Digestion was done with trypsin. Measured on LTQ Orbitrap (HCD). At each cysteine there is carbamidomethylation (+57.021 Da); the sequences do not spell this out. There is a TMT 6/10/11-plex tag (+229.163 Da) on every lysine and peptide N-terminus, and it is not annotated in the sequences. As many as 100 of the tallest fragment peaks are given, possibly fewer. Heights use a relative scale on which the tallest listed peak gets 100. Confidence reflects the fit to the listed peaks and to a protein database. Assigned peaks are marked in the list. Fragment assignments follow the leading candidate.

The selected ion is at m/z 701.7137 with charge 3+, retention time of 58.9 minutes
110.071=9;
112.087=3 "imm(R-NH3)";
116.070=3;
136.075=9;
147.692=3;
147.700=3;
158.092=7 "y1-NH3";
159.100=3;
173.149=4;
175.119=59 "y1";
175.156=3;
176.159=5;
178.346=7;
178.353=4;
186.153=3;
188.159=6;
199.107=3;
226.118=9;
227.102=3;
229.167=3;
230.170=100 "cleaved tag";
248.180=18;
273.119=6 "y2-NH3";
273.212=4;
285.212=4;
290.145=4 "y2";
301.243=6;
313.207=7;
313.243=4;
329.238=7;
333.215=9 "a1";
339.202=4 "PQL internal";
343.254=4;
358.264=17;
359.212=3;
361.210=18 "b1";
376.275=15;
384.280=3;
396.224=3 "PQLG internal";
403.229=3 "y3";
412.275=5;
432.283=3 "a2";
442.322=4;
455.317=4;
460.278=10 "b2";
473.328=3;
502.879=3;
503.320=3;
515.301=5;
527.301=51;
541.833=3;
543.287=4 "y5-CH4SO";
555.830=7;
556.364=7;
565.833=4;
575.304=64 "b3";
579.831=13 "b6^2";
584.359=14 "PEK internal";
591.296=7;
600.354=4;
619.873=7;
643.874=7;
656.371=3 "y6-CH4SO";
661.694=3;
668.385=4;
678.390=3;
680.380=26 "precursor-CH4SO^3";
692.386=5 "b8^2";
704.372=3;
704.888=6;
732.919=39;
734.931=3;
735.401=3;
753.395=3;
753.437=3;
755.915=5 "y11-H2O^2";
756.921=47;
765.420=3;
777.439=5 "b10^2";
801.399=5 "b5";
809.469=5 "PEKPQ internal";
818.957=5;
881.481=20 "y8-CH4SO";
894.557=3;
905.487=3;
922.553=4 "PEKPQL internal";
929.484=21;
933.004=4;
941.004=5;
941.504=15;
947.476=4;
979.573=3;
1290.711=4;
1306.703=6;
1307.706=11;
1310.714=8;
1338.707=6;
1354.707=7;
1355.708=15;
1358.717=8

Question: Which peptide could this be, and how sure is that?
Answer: MVDPEKPQLGM(ox)IDR 98%

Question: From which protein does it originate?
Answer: Poly [ADP-ribose] polymerase 1 (PARP1, P09874, Homo sapiens), residues 143 to 156 (shared; other genes: 1).